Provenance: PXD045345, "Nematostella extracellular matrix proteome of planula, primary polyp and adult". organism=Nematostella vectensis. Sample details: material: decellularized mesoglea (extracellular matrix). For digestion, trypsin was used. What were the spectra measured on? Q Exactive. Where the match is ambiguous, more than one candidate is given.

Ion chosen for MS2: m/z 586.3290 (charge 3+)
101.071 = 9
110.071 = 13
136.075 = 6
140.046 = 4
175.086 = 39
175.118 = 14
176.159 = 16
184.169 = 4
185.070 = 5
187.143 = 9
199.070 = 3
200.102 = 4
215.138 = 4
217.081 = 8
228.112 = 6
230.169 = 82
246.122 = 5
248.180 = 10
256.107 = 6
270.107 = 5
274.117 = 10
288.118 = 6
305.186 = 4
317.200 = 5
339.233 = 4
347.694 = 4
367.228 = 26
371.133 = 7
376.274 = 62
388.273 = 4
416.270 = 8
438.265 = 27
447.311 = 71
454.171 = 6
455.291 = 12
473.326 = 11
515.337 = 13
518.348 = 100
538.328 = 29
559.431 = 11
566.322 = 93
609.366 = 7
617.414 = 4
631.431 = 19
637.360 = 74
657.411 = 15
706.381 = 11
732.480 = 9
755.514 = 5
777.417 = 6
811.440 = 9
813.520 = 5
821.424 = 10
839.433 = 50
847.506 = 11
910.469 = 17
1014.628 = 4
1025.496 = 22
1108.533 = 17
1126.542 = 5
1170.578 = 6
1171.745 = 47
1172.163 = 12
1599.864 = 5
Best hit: [TMT6plex]-HAQAW[Oxidation]ADTLAAK[TMT6plex] (prob. 90%)
Molecular formula: C73[13C]8H127N19[15N]2O22; Error: -1.2 ppm; Explained intensity: 72%; Bond coverage: 11 of 11; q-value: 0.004; Neutral mass: 1755.965 Da; Order not fixed by the main ion series: none
Ion assignments: 376.274 -> y1, 447.311 -> y2, 518.348 -> y3, 631.431 -> y4, 732.480 -> y5, 847.506 -> y6, 367.228 -> b1, 438.265 -> b2, 566.322 -> b3, 637.360 -> b4, 839.433 -> b5, 910.469 -> b6, 1025.496 -> b7, 1126.542 -> b8, 821.424 -> b5-H2O, 1108.533 -> b8-H2O, 339.233 -> a1, 538.328 -> a3, 609.366 -> a4, 811.440 -> a5, 187.143 -> TL-CO internal, 199.070 -> DT-H2O internal, 200.102 -> AQ internal, 215.138 -> TL internal, 217.081 -> DT internal, 246.122 -> AW[Oxidation]-CO internal, 270.107 -> ADT-H2O internal, 274.117 -> AW[Oxidation] internal, 288.118 -> ADT internal, 101.071 -> Imm-Q, 110.071 -> Imm-H, 230.169 -> intact tag